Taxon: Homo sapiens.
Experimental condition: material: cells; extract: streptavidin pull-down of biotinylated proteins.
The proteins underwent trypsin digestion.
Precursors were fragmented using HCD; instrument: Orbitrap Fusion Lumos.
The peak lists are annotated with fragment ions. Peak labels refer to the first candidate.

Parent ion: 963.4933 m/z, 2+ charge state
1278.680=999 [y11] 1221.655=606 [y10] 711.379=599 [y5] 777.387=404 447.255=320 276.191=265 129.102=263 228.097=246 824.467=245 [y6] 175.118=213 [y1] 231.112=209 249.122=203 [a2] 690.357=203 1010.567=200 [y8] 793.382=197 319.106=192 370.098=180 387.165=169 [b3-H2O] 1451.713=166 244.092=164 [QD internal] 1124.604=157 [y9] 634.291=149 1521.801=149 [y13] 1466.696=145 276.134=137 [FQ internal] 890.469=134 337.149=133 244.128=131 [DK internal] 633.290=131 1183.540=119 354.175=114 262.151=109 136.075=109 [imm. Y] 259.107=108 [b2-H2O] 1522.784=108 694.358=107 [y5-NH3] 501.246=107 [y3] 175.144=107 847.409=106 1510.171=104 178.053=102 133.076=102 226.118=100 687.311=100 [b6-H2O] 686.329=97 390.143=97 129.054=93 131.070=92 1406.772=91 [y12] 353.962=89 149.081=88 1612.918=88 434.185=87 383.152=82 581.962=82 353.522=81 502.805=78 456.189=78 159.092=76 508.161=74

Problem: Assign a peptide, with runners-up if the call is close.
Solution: EFQDKGPNSVLPLYYR (0.99)